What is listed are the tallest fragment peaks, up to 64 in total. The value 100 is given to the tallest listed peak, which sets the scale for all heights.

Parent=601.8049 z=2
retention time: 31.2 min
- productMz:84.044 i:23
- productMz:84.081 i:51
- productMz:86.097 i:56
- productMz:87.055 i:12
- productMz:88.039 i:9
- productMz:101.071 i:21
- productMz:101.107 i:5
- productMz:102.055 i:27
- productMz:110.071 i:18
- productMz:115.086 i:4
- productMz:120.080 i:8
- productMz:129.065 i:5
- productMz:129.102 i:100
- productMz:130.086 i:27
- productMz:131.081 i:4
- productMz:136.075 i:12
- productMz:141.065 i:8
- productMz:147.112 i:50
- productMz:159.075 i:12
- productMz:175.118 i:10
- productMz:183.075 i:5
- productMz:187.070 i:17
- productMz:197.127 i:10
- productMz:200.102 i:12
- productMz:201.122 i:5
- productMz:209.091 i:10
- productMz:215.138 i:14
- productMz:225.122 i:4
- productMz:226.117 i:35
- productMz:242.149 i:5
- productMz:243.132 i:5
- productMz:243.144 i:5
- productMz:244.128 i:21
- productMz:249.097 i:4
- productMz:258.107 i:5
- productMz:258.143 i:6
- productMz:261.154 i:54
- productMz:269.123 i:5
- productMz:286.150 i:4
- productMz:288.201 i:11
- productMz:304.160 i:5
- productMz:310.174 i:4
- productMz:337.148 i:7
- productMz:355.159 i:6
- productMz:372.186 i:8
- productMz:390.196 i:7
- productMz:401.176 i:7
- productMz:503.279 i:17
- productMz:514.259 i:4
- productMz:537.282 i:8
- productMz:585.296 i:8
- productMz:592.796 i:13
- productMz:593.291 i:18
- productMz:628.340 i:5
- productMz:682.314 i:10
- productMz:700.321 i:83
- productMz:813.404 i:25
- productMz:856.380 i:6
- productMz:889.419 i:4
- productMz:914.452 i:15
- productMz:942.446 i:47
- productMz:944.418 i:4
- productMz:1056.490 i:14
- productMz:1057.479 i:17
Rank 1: ERDLADLENK
Assignment confidence: secure
Monoisotopic mass: 1201.5939 Da; Error: +1.1 ppm; Explained intensity: 76%; Cleavages seen: 9 of 9; Protein match: Envoplakin a (evpla, A0A671YGU6); Organism: Sparus aurata; Precursor neutral mass: 1201.595 Da; Residues the ladder does not order: none
Peak identities: E-H2O immonium at 84.044, K-NH3 immonium at 84.081, L/I immonium at 86.097, N immonium at 87.055, D immonium at 88.039, K immonium at 101.107, a1 at 102.055, y1-H2O at 129.102, y1-NH3 at 130.086, y1 at 147.112, int AD-CO at 159.075, int AD at 187.070, int LE-CO at 215.138, int LE-H2O at 225.122, int LE at 243.132, y2-H2O at 243.144, y2-NH3 at 244.128, y2 at 261.154, b2-NH3 at 269.123, b2 at 286.150, y3-H2O at 372.186, y3 at 390.196, b3 at 401.176, y4 at 503.279, b4 at 514.259, y9^2+ at 537.282, b5 at 585.296, precursor-H2O^2+ at 592.796, precursor-NH3^2+ at 593.291, b6-H2O at 682.314, b6 at 700.321, b7 at 813.404, a8 at 914.452, b8 at 942.446, b9 at 1056.490

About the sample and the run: Material from Sparus aurata was analysed. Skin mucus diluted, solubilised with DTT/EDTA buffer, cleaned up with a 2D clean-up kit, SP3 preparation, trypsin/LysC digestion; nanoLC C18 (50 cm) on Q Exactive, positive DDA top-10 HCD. Experimental condition: material: skin mucus; treatment: hypoxia. The peptides come from proteins digested with trypsin. MS used: Q Exactive.